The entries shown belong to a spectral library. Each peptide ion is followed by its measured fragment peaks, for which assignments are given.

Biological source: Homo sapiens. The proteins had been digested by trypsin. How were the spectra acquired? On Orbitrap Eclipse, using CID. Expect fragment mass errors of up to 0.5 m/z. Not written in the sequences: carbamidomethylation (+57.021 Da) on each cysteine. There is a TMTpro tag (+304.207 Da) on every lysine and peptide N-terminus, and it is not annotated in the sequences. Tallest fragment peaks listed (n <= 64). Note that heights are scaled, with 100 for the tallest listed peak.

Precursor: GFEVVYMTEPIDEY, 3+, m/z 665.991
326.2;11
418.8;46
451.3;45
452.3;13
455.2;46
500.3;79
551.4;10
553.2;14
560.2;35
564.4;13
565.8;62 b7(2+)
567.0;12
584.3;12
600.4;12
601.4;18
602.4;12
605.6;15
607.4;37 b8-18(2+)
609.7;71
615.5;12
616.3;56 b8(2+)
616.9;32
618.3;10 y5-18
622.2;12
630.1;14
631.1;15
632.5;16
633.4;11
636.3;59 y5
637.3;18 y5 M+1
638.3;26 b3
644.9;11
648.1;70
649.3;23
657.0;16
671.9;28 b9-18(2+)
680.9;17 b9(2+)
685.2;12
716.5;25
737.4;33 b4
765.3;31 y6
772.7;22
773.6;15
777.1;16 b11-18(2+)
786.0;28 b11(2+)
816.3;11
834.5;17 b12-18(2+)
836.4;62 b5
837.4;16 b5 M+1
843.5;12 b12(2+)
866.3;26 y7
867.4;11 y7 M+1
899.0;43 b13-18(2+)
908.0;100 b13(2+)
909.0;14
979.4;18 y8-18
997.4;15 y8
998.5;11 y8 M+1
999.5;23 b6
1130.5;13 b7
1160.3;12 y9
1231.5;11 b8
1360.6;53 b9
1361.6;29 b9 M+1
Chance of being right: 99%

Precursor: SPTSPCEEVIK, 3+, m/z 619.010
387.1;1
388.2;2
392.3;5 b1
450.4;4
451.3;46 y1
452.3;6
506.1;1
507.8;1
516.2;3
532.4;5
536.4;4
537.4;1
546.4;1
547.4;1
548.3;4
549.4;1
552.7;1
562.3;1
563.4;3
564.4;55 y2
565.3;10 y2 M+1
574.4;1
579.2;1
581.5;1
582.7;2
586.7;3
587.6;5
588.3;2
590.1;5 y7(2+)
591.4;4
592.5;1
596.2;2
596.9;38 b8(2+)
598.0;9
599.4;2
600.6;1
601.4;3
602.7;8
609.9;2
632.4;3
637.5;3
646.4;100 b9(2+)
647.6;3
654.6;4
659.5;1
663.4;4 y3
664.5;1 y3 M+1
676.3;1
677.4;8 b4
678.4;2 b4 M+1
689.3;1
694.0;1
702.9;77 b10(2+)
704.0;4
792.5;1
801.4;1
840.5;1
872.5;2
900.4;2
934.4;1
1000.7;2
1063.4;1
1192.6;2 b8
Chance of being right: 99%